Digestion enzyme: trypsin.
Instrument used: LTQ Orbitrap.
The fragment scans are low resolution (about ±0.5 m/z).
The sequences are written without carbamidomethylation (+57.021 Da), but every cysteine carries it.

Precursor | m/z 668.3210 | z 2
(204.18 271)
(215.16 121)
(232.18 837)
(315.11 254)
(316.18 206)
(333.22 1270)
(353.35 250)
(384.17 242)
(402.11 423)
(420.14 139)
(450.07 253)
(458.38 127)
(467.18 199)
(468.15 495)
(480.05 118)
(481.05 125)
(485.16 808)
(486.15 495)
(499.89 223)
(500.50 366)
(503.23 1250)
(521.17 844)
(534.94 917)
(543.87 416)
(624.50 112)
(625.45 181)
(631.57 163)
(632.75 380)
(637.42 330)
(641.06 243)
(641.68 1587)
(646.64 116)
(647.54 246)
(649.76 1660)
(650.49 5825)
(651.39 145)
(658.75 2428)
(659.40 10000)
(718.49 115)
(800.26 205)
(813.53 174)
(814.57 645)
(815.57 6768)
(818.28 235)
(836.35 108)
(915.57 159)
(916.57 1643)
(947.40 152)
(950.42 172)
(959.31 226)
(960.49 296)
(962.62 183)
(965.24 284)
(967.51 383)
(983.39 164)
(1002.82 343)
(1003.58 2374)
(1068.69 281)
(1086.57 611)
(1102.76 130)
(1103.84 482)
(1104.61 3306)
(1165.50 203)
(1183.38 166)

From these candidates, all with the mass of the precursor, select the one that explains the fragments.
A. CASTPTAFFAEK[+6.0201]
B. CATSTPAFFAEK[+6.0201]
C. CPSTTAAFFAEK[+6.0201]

B, that is, CATSTPAFFAEK[+6.0201]. Matched b and y ions by option: 12 for A, 16 for B and 7 for C.

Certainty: 99%
Identified fragments: 204.18: a2 | 232.18: b2 | 315.11: b3-18 | 333.22: b3 | 353.35: y3 | 402.11: b4-18 | 500.50: y4 | 503.23: b5-18 | 521.17: b5 | 543.87: y10-18(2+) | 647.54: y5 | 659.40: parent-18(2+) | 815.57: y7 | 916.57: y8 | 1003.58: y9 | 1086.57: y10-18 | 1104.61: y10 | 1165.50: b11-18